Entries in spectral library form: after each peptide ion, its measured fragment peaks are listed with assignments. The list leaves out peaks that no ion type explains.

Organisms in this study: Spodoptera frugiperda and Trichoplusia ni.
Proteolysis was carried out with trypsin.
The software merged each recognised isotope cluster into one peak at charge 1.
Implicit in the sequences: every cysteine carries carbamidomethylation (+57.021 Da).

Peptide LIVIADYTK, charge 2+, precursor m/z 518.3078
129.102[77] y1-H2O|130.086[33] y1-NH3|
136.076[100] imm Y|147.113[97] y1|
157.134[18] int(IA-CO)|185.129[23] int(IA)|
185.165[237] int(IV-CO)|199.180[1000] a2|
213.160[161] int(IV)|227.175[407] b2|
230.150[48] y2-H2O|237.123[18] int(YT-CO)|
248.160[180] y2|251.102[29] int(DY-CO)|
265.118[36] int(YT)|279.098[29] int(DY)|
284.196[28] int(VIA)|300.155[111] int(IAD)|
326.243[44] b3|350.134[58] int(ADY)|
362.135[18] int(DYT-H2O)|380.145[27] int(DYT)|
393.213[31] y3-H2O|399.224[101] int(VIAD)|
411.224[212] y3|451.182[48] int(ADYT)|
463.218[27] int(IADY)|526.250[126] y4|
579.278[25] y5-H2O|597.287[294] y5|
710.371[220] y6|791.429[26] y7-H2O|
809.439[355] y7|922.525[19] y8
P(correct): 99%

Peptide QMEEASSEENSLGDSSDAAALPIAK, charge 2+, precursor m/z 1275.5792
129.102[62] y1-H2O|147.113[47] y1|
183.149[113] int(LP-CO)|200.139[49] y2-H2O|
211.144[100] int(LP)|218.150[266] y2|
232.112[45] a2|241.082[74] int(EE-H2O)|
242.096[43] b2-H2O|243.080[68] b2-NH3|
259.093[124] int(EE)|260.107[60] b2|
282.181[149] int(ALP)|312.118[59] int(EEA-H2O)|
330.129[91] int(EEA)|331.234[35] y3|
371.138[43] b3-H2O|372.122[111] b3-NH3|
389.149[56] b3|428.287[1000] y4|
500.181[57] b4-H2O|501.166[114] b4-NH3|
518.193[43] b4|541.371[160] y5|
572.202[97] b5-NH3|589.227[40] b5|
612.407[98] y6|659.236[55] b6-NH3|
683.445[63] y7|754.483[68] y8|
1043.576[66] y11|1215.623[167] y13|
1328.712[50] y14|1415.736[49] y15
P(correct): 99%

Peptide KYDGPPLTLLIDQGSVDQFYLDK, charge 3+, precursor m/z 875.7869
127.087[302] int(GP-CO)|129.102[481] y1-H2O|
130.086[131] y1-NH3|136.076[1000] imm Y|
147.113[279] y1|155.081[213] int(GP)|
199.180[209] int(LL-CO)|215.139[173] int(LT)|
227.175[164] int(LL)|229.118[115] int(ID)|
244.093[383] int(DQ)|251.101[212] int(YD-CO)|
262.140[429] y2|279.097[198] int(YD)|
308.196[108] int(PPL)|312.191[111] int(PLT)|
328.222[132] int(LTL)|375.223[297] y3|
391.161[134] int(DQF)|538.286[303] y4|
685.354[178] y5|771.402[156] b7|
854.439[439] b8-H2O|872.450[360] b8|
928.439[262] y7|967.525[255] b9-H2O|
985.534[576] b9|1098.618[419] b10|
1114.538[111] y9|1171.562[264] y10|
1414.646[133] y12
P(correct): 99%